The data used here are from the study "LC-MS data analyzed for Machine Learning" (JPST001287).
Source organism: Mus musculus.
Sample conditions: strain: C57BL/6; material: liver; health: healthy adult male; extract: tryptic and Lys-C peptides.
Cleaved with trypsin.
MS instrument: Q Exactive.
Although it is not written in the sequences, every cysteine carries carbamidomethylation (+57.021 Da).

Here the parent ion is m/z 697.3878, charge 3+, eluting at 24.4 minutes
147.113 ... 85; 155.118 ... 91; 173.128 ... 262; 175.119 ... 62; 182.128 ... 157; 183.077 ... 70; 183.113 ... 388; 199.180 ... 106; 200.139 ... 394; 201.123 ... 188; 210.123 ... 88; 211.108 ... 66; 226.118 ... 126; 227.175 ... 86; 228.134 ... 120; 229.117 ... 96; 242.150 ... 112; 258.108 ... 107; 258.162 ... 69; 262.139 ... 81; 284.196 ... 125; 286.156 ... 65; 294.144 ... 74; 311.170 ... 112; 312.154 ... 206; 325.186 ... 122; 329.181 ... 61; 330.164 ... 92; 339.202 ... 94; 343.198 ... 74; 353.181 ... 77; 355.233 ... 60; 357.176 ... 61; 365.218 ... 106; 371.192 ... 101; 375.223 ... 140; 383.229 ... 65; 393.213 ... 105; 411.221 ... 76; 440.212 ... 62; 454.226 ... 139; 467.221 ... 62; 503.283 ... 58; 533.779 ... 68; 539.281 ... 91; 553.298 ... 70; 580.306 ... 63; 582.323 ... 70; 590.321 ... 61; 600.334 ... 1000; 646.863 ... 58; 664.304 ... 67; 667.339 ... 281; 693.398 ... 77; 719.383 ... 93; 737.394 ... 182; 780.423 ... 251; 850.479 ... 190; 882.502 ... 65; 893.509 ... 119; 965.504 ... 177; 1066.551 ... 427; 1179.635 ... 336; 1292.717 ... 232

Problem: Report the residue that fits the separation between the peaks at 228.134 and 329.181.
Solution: A gap of 101.047 fits threonine (T), residue mass 101.048.

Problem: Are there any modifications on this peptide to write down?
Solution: No, none.

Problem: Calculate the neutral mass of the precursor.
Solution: Mass (neutral) 2089.142 Da, computed as (m/z − 1.00728) × 3.

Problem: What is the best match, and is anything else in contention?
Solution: QVTVEAGILLTDLHPQLDK (confidence 99%)

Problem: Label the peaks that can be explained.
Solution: [(600.334, "y5"), (1066.551, "y9"), (200.139, "a2"), (183.113, "VT-18 internal"), (1179.635, "y10"), (667.339, "b7-18"), (173.128, "VT-28 internal"), (780.423, "b8-18"), (1292.717, "y11"), (312.154, "b3-17"), (850.479, "y7"), (201.123, "VT internal"), (737.394, "y6"), (965.504, "y8"), (375.223, "y3"), (454.226, "PQLD internal"), (226.118, "PQ internal"), (284.196, "GIL internal"), (228.134, "b2"), (893.509, "b9-18"), (242.150, "QL internal"), (311.170, "b3-18"), (258.108, "EAG internal"), (199.180, "IL-28 internal"), (371.192, "EAGI internal"), (229.117, "VE internal"), (339.202, "PQL internal"), (719.383, "y6-18"), (330.164, "TVE internal"), (539.281, "b5-18"), (210.123, "b2-18"), (227.175, "IL internal"), (147.113, "y1"), (262.139, "y2"), (411.221, "b4-17"), (582.323, "y5-18"), (533.779, "y9(2+)"), (211.108, "b2-17"), (467.221, "TDLH internal"), (329.181, "b3"), (590.321, "y10(2+)"), (357.176, "QLD internal"), (355.233, "AGIL internal"), (503.283, "y4"), (646.863, "y11(2+)")]

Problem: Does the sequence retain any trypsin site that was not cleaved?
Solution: Count: 0.

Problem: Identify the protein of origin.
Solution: L-gulonolactone oxidase (Gulo, P58710), residues 84 to 102.

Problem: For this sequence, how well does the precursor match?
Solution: The expected m/z is 697.3879, making the error -0.2 ppm.

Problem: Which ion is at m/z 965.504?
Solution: Identity of m/z 965.504: y8 - the last 8 residues (DLHPQLDK), charge 1+.